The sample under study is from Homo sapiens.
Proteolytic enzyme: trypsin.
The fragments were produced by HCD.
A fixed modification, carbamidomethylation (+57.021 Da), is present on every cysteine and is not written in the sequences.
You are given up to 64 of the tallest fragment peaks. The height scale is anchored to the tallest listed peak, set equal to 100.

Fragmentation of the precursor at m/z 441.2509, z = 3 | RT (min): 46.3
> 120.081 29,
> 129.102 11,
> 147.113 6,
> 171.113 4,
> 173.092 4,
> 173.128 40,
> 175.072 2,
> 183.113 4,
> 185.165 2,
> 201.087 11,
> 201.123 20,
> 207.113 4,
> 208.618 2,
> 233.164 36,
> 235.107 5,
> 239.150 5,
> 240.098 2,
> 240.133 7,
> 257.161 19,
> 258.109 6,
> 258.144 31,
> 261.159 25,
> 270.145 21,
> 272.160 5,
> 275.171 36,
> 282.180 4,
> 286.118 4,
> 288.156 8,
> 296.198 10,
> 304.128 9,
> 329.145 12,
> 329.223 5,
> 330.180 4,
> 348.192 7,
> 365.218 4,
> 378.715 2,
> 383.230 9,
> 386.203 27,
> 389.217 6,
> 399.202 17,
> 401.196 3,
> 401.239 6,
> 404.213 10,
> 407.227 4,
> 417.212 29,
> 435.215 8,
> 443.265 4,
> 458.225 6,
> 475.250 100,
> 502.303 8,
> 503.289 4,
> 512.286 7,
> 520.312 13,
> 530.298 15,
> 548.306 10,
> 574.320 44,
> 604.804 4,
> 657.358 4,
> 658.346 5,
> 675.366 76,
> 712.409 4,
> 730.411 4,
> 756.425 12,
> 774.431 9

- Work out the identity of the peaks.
  147.11 is y1, 275.17 is y2, 404.21 is y3, 475.25 is y4, 574.32 is y5, 675.37 is y6, 774.43 is y7, 261.16 is b2, 348.19 is b3, 548.31 is b5, 129.10 is y1-H2O, 257.16 is y2-H2O, 258.14 is y2-NH3, 386.20 is y3-H2O, 458.23 is y4-NH3, 657.36 is y6-H2O, 658.35 is y6-NH3, 756.43 is y7-H2O, 378.72 is y7-H2O 2+, 330.18 is b3-H2O, 417.21 is b4-H2O, 530.30 is b5-H2O, 730.41 is b7-H2O, 233.16 is a2, 520.31 is a5, 171.11 is internal-VA, 173.09 is internal-AE-CO, 173.13 is internal-SI-CO, 175.07 is internal-SS, 183.11 is internal-SI-H2O, 201.09 is internal-AE, 201.12 is internal-SI, 207.11 is internal-FS-CO, 235.11 is internal-FS, 240.10 is internal-EQ-H2O, 258.11 is internal-EQ, 270.15 is internal-SSI-H2O, 272.16 is internal-TVA, 288.16 is internal-SSI, 329.15 is internal-AEQ, 401.24 is internal-SIVT, 120.08 is imm F

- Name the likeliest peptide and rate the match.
  LFSSIVTVAEQK
How sure: very strong, 99%

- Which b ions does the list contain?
  b2, b3 and b5.

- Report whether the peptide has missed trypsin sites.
  No.

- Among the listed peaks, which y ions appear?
  y1, y2, y3, y4, y5, y6 and y7.